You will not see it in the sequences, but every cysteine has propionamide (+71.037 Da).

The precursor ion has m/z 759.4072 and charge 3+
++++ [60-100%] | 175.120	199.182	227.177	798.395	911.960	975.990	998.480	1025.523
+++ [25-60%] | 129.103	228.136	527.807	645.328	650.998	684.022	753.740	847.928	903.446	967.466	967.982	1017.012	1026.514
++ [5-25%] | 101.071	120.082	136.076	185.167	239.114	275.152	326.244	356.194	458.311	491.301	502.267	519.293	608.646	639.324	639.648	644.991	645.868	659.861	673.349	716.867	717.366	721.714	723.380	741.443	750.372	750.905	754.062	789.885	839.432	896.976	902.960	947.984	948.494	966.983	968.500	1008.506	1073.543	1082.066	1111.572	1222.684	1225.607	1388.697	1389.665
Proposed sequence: LLVQQVYSPVRWEESMRR
Match probability: 99%
Elemental formula: C101H162N30O28S | Mass error: +4.5 ppm | Explained intensity: 58% | Bonds covered: 10 of 17 | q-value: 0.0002 | Protein: Malonyl CoA-acyl carrier protein transacylase (SAMN02745219_01235, A0A1M6EL53) | Protein positions: 244-261 | Observed mass: 2275.200 Da | Stretches of unproven order: P9-E14, S15-R17
Ions assigned:
227.18 → b2
911.96 → y14^2+
975.99 → y15^2+
1025.52 → y16^2+
798.40 → y12^2+
199.18 → a2
175.12 → y1
847.93 → y13^2+
684.02 → y16^3+
1017.01 → y16-NH3^2+
903.45 → y14-NH3^2+
228.14 → int(VQ)
651.00 → y15^3+
789.89 → y12-NH3^2+
136.08 → imm. Y
717.37 → y11^2+ M+1
721.71 → y17^3+
1082.07 → y17^2+
326.24 → b3
716.87 → y11^2+
673.35 → y10^2+
966.98 → y15-H2O^2+
275.15 → y4^2+
902.96 → y14-H2O^2+
356.19 → int(VQQ)
101.07 → imm. Q
1073.54 → y17-NH3^2+

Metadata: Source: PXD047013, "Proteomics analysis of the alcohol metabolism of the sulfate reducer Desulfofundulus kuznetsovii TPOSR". In terms of species, the sample is from Desulfofundulus sp. TPOSR. The proteins underwent trypsin digestion. Fragment spectra were generated by HCD and measured on Orbitrap Exploris 480.